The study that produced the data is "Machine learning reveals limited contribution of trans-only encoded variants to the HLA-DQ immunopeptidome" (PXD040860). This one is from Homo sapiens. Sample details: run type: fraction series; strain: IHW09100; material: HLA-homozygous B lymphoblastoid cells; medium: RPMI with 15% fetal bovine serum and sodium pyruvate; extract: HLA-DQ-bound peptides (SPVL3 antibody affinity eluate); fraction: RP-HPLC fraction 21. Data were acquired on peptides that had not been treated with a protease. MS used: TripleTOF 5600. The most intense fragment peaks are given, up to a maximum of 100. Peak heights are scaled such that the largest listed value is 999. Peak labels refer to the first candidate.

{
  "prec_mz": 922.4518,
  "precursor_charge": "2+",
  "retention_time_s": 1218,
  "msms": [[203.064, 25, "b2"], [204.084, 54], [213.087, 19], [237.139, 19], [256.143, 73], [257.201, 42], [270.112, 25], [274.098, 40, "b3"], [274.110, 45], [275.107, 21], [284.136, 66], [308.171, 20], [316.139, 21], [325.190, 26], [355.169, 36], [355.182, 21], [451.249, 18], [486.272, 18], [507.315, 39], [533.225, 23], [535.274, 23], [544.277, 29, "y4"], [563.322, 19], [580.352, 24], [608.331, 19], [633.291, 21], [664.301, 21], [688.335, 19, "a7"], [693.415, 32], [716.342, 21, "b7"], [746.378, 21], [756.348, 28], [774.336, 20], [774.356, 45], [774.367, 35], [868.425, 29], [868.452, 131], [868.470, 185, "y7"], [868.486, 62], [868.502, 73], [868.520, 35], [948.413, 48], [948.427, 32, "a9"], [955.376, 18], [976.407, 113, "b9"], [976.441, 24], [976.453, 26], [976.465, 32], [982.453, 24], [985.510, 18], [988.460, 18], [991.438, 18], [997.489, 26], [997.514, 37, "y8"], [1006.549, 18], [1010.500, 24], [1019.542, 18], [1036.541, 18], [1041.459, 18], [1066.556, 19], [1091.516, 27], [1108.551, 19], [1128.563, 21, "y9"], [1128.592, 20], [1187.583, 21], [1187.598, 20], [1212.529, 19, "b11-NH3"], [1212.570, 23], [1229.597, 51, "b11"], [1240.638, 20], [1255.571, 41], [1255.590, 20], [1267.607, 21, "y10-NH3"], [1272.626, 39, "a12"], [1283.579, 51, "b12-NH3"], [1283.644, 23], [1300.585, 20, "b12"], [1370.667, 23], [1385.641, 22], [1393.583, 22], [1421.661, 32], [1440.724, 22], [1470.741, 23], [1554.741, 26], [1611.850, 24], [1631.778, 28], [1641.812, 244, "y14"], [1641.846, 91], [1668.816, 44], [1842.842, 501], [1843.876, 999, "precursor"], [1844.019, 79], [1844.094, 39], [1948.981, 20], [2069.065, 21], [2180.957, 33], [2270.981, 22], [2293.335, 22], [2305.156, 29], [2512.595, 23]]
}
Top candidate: SDAASQRMEPRAPWIE (confidence 90%)
Chemical formula: C78H122N24O26S
Calculated monoisotopic mass: 1842.8683 Da
Mass error: +11.3 ppm
Share of listed intensity explained: 40%
Bond coverage: 7 of 15
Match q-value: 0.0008
Protein's organism: Homo sapiens
Order not shown by the fragments: S1-D2, A4-R7, P10-R11, P13-E16